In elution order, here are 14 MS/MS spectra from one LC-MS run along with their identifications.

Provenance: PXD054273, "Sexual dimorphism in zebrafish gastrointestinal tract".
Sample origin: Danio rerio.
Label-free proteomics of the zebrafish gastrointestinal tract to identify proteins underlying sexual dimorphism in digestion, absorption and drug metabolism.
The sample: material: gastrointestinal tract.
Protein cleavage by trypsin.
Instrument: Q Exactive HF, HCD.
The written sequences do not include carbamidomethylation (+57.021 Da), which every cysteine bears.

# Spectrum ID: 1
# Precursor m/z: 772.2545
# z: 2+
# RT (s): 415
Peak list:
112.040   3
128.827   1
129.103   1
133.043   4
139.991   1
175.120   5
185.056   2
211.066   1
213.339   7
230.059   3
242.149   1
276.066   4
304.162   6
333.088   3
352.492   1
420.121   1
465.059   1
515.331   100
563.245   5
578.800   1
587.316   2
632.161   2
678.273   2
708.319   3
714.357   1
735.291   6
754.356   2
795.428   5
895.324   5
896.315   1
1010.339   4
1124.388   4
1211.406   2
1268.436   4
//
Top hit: CDGSNDCGDGSDER (prob. 99%)
Elemental formula: C53H82N20O30S2
Matched intensity: 28%
Observed mass: 1542.494 Da
Identified fragments: a1 at 133.043, y1 at 175.120, b2 at 276.066, y2 at 304.162, b3 at 333.088, b4 at 420.121, y5 at 563.245, b6-NH3 at 632.161, y6 at 678.273, y7 at 735.291, y8 at 895.324, y9 at 1010.339, y10 at 1124.388, y12 at 1268.436

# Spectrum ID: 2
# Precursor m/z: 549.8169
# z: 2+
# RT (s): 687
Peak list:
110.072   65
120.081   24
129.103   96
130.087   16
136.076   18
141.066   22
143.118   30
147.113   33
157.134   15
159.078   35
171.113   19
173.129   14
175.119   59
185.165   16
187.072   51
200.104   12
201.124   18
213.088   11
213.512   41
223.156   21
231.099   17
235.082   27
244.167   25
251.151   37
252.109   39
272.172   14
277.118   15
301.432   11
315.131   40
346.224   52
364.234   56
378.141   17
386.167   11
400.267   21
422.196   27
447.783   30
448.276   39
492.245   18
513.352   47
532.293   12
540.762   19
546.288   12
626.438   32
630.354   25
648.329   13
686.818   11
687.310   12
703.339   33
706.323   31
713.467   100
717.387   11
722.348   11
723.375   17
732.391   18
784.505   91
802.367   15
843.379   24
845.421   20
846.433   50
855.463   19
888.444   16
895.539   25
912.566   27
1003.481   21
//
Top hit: GEQASILRPK (prob. 99%)
Elemental formula: C47H83N15O15
Matched intensity: 41%
Observed mass: 1097.619 Da
Identified fragments: y1-H2O at 129.103, y1-NH3 at 130.087, y1 at 147.113, a2 at 159.078, b2 at 187.072, y2 at 244.167, b3 at 315.131, b4 at 386.167, y3 at 400.267, y8-H2O²⁺ at 447.783, y8-NH3²⁺ at 448.276, y4 at 513.352, y5 at 626.438, y6 at 713.467, y7 at 784.505, b8 at 855.463, y8-NH3 at 895.539, y8 at 912.566

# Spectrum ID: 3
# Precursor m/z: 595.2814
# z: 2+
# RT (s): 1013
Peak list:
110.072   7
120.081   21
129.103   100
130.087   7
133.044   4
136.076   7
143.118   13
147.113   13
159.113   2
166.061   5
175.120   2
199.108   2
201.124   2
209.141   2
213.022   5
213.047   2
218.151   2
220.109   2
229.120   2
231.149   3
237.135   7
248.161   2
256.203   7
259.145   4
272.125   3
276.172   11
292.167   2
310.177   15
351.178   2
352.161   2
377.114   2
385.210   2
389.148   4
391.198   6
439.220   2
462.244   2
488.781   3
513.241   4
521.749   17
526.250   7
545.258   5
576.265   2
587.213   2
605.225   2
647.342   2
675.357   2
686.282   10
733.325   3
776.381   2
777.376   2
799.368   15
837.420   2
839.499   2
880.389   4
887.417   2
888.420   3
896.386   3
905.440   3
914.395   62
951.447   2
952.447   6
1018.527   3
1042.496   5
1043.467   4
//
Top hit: FKDLCSEYK (prob. 99%)
Elemental formula: C53H80N12O17S
Matched intensity: 73%
Observed mass: 1188.548 Da
Identified fragments: immonium F at 120.081, y1-H2O at 129.103, y1-NH3 at 130.087, immonium C(cam) at 133.044, immonium Y at 136.076, y1 at 147.113, int DL-CO at 201.124, int DL at 229.120, b2-NH3 at 259.145, b2 at 276.172, y2-H2O at 292.167, y2 at 310.177, int CSE at 377.114, int DLC at 389.148, b3 at 391.198, y3 at 439.220, y8-NH3²⁺ at 513.241, y8²⁺ at 521.749, y4 at 526.250, y5 at 686.282, y6 at 799.368, b7 at 880.389, y7-H2O at 896.386, y7 at 914.395, y8 at 1042.496

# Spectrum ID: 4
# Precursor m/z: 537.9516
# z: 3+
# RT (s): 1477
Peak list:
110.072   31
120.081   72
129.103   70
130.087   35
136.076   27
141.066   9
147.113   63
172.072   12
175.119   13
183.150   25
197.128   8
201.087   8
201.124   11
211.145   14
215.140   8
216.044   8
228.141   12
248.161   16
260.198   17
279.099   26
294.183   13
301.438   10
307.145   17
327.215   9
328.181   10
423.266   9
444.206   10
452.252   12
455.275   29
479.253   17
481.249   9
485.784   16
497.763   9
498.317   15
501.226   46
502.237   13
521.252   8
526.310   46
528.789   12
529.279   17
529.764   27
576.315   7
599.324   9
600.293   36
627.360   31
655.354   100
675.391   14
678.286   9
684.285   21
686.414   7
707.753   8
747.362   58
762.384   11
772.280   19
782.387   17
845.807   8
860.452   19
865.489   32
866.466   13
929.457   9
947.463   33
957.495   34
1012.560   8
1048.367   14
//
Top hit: RGIQAEPLFVGHCK (prob. 99%)
Elemental formula: C71H114N22O19S
Matched intensity: 63%
Observed mass: 1610.833 Da
Identified fragments: immonium H at 110.072, immonium F at 120.081, y1-H2O at 129.103, y1-NH3 at 130.087, y1 at 147.113, int PL-CO at 183.150, int AE at 201.087, int PL at 211.145, b4²⁺ at 228.141, y2 at 307.145, b3 at 327.215, b6²⁺ at 328.181, y3 at 444.206, b4 at 455.275, y8²⁺ at 479.253, a5 at 498.317, y4 at 501.226, b5 at 526.310, b11-NH3²⁺ at 576.315, y5 at 600.293, a6 at 627.360, b6 at 655.354, y6 at 747.362, y7 at 860.452, b8 at 865.489, y8 at 957.495, b9 at 1012.560

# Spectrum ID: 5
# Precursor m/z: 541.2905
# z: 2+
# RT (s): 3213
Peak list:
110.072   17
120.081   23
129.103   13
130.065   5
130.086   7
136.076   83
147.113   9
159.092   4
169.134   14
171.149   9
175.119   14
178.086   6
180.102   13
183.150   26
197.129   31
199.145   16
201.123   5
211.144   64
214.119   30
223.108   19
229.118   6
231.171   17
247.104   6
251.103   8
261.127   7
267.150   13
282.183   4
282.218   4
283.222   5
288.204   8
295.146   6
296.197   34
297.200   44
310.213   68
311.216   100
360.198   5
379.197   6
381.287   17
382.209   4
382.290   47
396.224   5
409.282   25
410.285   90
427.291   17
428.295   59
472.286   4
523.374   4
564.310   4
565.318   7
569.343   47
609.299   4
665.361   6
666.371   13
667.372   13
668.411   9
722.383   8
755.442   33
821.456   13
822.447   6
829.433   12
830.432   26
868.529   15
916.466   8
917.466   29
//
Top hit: LM[+15.9949]VLDATFR (prob. 90%)
Elemental formula: C48H80N12O14S
Matched intensity: 13%
Observed mass: 1080.566 Da
Identified fragments: immonium F at 120.081, y1 at 175.119, b2-CH4SO at 197.129, b2 at 261.127, b3-CH4SO at 296.197, b3 at 360.198, b4-CH4SO at 409.282, y5 at 609.299, y6 at 722.383, y7 at 821.456
Another precursor seems to contribute: VNISVPSLPR (2+, m/z 541.32): b2 at 214.119, y4 at 472.286, y5 at 569.343, y6 at 668.411, y7 at 755.442, y8 at 868.529

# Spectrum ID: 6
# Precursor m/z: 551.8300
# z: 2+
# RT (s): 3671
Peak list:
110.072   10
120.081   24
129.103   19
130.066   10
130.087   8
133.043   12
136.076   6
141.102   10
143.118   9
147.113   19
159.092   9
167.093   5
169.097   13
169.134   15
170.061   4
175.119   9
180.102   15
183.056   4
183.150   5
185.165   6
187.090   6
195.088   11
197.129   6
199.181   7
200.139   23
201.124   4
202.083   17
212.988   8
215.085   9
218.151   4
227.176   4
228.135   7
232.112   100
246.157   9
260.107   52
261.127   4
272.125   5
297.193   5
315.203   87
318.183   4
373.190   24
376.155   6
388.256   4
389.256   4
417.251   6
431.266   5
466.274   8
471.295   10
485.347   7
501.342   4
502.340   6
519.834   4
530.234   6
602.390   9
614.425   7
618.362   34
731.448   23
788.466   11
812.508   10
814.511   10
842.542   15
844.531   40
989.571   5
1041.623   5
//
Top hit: IM[+15.9949]DILIQLK (prob. 90%)
Elemental formula: C50H91N11O14S
Matched intensity: 12%
Observed mass: 1101.645 Da
Identified fragments: y1-H2O at 129.103, y1-NH3 at 130.087, y1 at 147.113, b2-CH4SO at 197.129, b2 at 261.127, b3 at 376.155, y3 at 388.256, y4 at 501.342, precursor-CH4SO²⁺ at 519.834, y5 at 614.425, y7 at 842.542, y8 at 989.571
Another precursor seems to contribute: CVLIFGVPAK (2+, m/z 552.32): y2 at 218.151, b2 at 260.107, y3 at 315.203, b3 at 373.190, y5 at 471.295, y6 at 618.362, y7 at 731.448, y8 at 844.531

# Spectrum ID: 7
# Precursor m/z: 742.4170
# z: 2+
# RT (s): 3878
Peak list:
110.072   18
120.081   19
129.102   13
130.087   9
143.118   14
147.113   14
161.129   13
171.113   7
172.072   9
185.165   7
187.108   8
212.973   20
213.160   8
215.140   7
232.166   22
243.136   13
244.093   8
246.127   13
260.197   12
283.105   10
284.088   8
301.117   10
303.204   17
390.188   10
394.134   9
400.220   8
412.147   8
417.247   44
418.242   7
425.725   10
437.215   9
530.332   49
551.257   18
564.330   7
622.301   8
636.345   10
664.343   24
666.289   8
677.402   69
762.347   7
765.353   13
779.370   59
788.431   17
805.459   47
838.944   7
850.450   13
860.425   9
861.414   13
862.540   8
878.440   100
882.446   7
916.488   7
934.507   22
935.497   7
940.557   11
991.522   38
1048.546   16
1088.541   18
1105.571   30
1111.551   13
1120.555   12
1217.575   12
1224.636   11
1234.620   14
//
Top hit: GIADHQLFTQILK (prob. 90%)
Elemental formula: C68H110N18O19
Matched intensity: 14%
Observed mass: 1482.819 Da
Identified fragments: immonium H at 110.072, immonium F at 120.081, y1-H2O at 129.102, y1-NH3 at 130.087, a2 at 143.118, y1 at 147.113, b2 at 171.113, y2 at 260.197, y9²⁺ at 564.330, y7 at 862.540, b8 at 882.446, b10 at 1111.551, b11 at 1224.636

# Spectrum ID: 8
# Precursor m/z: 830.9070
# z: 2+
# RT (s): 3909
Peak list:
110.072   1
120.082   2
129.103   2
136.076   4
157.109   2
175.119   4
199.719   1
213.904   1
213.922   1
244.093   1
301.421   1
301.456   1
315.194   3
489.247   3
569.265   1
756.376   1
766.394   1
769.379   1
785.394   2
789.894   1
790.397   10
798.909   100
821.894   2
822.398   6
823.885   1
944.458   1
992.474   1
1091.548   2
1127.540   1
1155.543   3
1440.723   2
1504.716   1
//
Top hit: RWM[+15.9949]QVGAFYPFSR (prob. 90%)
Elemental formula: C78H109N21O18S
Matched intensity: 82%
Observed mass: 1659.799 Da
Identified fragments: immonium F at 120.082, immonium Y at 136.076, y1-H2O at 157.109, y1 at 175.119, a2 at 315.194, y4-NH3 at 489.247, b9-H2O²⁺ at 569.265, precursor-CH4SO²⁺ at 798.909, precursor-H2O²⁺ at 821.894, precursor-NH3²⁺ at 822.398, y8 at 944.458, b8 at 992.474, b9-CH4SO at 1091.548, a9 at 1127.540, b9 at 1155.543, y12 at 1504.716

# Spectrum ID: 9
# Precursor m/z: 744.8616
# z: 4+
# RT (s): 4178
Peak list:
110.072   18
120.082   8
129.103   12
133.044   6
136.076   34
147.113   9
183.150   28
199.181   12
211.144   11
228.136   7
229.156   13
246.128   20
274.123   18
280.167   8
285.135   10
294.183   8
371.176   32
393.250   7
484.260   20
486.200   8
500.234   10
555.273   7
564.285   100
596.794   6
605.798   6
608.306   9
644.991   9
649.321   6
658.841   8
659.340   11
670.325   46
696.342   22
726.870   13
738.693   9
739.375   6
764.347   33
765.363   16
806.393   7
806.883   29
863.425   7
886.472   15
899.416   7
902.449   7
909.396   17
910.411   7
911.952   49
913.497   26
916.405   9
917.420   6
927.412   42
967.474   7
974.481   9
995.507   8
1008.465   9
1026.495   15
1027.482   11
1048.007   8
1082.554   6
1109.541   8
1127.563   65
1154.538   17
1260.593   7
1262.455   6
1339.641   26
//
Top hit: TPVSYTDYVQPICLPDPGAHFEEGRK (prob. 90%)
Elemental formula: C133H198N34O42S
Matched intensity: 73%
Observed mass: 2975.417 Da
Identified fragments: immonium H at 110.072, immonium F at 120.082, y1-H2O at 129.103, immonium C(cam) at 133.044, immonium Y at 136.076, y1 at 147.113, int PI-CO at 183.150, int PI at 211.144, int VQ at 228.136, int IC-CO at 246.128, int IC at 274.123, b3-H2O at 280.167, int HF at 285.135, int PIC at 371.176, int PICL at 484.260, int CLPD at 486.200, y10²⁺ at 564.285, y16³⁺ at 608.306, b6 at 649.321, y12²⁺ at 670.325, int PICLPD at 696.342, y13²⁺ at 726.870, b7 at 764.347, y14²⁺ at 806.883, y15²⁺ at 863.425, a8 at 899.416, y7 at 902.449, b8-H2O at 909.396, y16²⁺ at 911.952, b8 at 927.412, y17-NH3²⁺ at 967.474, b9-H2O at 1008.465, y10 at 1127.563, b10 at 1154.538, y12 at 1339.641

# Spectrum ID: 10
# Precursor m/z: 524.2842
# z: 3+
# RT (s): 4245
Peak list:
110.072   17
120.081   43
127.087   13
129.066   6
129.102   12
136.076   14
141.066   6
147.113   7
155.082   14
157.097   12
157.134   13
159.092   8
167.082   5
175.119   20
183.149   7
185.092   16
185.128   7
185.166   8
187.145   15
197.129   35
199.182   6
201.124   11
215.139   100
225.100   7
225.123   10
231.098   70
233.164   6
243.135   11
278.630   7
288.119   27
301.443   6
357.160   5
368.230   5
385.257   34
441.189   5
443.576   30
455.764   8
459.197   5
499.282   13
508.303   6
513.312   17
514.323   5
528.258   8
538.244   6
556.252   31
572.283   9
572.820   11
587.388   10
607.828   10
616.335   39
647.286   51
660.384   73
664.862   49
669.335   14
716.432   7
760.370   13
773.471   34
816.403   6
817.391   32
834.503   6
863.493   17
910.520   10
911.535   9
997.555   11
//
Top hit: ELPSFSHIFQPIR (prob. 99%)
Elemental formula: C74H111N19O19
Matched intensity: 56%
Observed mass: 1569.831 Da
Identified fragments: immonium H at 110.072, immonium F at 120.081, int PS-CO at 157.097, int PS-H2O at 167.082, y1 at 175.119, int PS at 185.092, a2 at 215.139, int SH at 225.100, b2-H2O at 225.123, b2 at 243.135, y3-NH3 at 368.230, y3 at 385.257, y11³⁺ at 443.576, y7²⁺ at 455.764, int SFSH at 459.197, y8²⁺ at 499.282, y4 at 513.312, int PSFSH at 556.252, y9²⁺ at 572.820, y10-NH3²⁺ at 607.828, y10²⁺ at 616.335, y5 at 660.384, y11²⁺ at 664.862, int PSFSHI at 669.335, y6 at 773.471, y7 at 910.520, y8 at 997.555

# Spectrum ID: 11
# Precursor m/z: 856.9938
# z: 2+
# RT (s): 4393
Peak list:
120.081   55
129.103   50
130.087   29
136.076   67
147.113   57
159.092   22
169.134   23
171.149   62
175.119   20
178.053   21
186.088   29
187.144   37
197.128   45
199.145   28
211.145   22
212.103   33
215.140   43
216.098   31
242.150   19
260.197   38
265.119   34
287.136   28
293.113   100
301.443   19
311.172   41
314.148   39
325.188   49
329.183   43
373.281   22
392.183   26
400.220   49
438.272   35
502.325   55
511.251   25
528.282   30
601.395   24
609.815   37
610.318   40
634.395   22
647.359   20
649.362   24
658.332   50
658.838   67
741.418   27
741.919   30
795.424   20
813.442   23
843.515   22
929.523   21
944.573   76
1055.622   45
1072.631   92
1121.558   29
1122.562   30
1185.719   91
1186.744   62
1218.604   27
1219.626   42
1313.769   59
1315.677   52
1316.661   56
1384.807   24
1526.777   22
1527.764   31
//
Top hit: ITNAQLQTELVEILK (prob. 99%)
Elemental formula: C76H133N19O25
Matched intensity: 43%
Observed mass: 1711.973 Da
Identified fragments: y1-H2O at 129.103, y1-NH3 at 130.087, y1 at 147.113, a2 at 187.144, b2-H2O at 197.128, b2 at 215.140, y2 at 260.197, int TNA at 287.136, b3-H2O at 311.172, int NAQ at 314.148, b3 at 329.183, y3 at 373.281, b4 at 400.220, y4 at 502.325, b5-NH3 at 511.251, b5 at 528.282, y5 at 601.395, y13-NH3²⁺ at 741.418, y13-NH3²⁺ iso1 at 741.919, y7 at 843.515, y8 at 944.573, y9 at 1072.631, y10 at 1185.719, y11 at 1313.769, y12 at 1384.807

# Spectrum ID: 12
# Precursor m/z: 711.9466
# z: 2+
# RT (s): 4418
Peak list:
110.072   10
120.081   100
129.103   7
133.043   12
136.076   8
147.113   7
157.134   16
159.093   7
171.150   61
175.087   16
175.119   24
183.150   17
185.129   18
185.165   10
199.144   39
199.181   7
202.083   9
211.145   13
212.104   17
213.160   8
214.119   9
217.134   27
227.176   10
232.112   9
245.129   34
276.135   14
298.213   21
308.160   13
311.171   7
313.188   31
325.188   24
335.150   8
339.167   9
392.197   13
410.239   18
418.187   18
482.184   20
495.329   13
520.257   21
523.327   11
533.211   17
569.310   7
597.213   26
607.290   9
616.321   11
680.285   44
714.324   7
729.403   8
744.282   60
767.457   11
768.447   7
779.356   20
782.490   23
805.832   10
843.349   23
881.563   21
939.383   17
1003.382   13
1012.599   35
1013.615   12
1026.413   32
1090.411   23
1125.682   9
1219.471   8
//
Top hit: ALLIMVGNPIILR (prob. 90%)
Elemental formula: C66H119N17O15S
Matched intensity: 14%
Observed mass: 1421.879 Da
Identified fragments: a2 at 157.134, y1 at 175.119, b2 at 185.129, b3 at 298.213, y7 at 782.490, y8 at 881.563, y9 at 1012.599, y10 at 1125.682
Another precursor seems to contribute: VVNPLPFFQSCVFDM[+15.9949]CR (3+, m/z 711.33): b2 at 199.144, b3 at 313.188, y2 at 335.150, b4 at 410.239, y3 at 482.184, b5 at 523.327, y4 at 597.213, y5 at 744.282, y6 at 843.349, y7 at 1003.382, y8 at 1090.411

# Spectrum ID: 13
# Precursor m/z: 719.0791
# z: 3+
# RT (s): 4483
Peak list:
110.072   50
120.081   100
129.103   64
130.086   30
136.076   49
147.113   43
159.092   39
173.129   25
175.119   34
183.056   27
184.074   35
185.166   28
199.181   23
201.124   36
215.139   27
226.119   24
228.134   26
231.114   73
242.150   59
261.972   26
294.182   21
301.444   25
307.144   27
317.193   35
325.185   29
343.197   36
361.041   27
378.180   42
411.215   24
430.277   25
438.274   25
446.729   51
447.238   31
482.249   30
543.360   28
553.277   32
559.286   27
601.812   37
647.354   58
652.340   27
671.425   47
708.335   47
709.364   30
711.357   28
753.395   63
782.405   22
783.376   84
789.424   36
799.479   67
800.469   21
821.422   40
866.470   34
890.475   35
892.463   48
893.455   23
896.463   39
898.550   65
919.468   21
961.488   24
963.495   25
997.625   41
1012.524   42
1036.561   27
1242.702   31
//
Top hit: IQTIPNFVSSAVVQQLLAAR (prob. 99%)
Elemental formula: C97H163N27O28
Matched intensity: 26%
Observed mass: 2154.215 Da
Identified fragments: immonium F at 120.081, y1 at 175.119, b2 at 242.150, y3 at 317.193, b3-H2O at 325.185, b3 at 343.197, y4 at 430.277, b4-H2O at 438.274, y5 at 543.360, y6 at 671.425, y7 at 799.479, y8 at 898.550, y9 at 997.625, y12 at 1242.702

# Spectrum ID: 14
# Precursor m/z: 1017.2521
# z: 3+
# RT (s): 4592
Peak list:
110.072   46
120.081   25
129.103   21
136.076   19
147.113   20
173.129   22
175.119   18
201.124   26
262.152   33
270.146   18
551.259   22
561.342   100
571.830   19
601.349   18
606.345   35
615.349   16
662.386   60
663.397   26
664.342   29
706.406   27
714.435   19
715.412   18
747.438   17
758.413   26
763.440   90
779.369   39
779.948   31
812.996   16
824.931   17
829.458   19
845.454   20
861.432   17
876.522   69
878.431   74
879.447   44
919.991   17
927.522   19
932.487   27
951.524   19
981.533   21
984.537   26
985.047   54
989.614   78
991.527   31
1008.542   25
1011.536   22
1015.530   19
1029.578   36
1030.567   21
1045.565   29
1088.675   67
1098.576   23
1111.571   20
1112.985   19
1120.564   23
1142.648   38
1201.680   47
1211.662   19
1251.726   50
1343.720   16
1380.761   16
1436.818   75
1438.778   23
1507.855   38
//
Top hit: VTLPHSPSPLISLSLAGQYVILTTPFGLK (prob. 99%)
Elemental formula: C144H233N33O39
Matched intensity: 50%
Observed mass: 3048.734 Da
Identified fragments: immonium H at 110.072, immonium F at 120.081, y1-H2O at 129.103, immonium Y at 136.076, y1 at 147.113, a2 at 173.129, b2 at 201.124, y5 at 561.342, b11²⁺ at 571.830, b12-H2O²⁺ at 606.345, b12²⁺ at 615.349, y6 at 662.386, b14-H2O²⁺ at 706.406, b14²⁺ at 715.412, y7 at 763.440, y8 at 876.522, b19²⁺ at 981.533, y9 at 989.614, b10 at 1029.578, y10 at 1088.675, b11 at 1142.648, y11 at 1251.726, y13 at 1436.818, y14 at 1507.855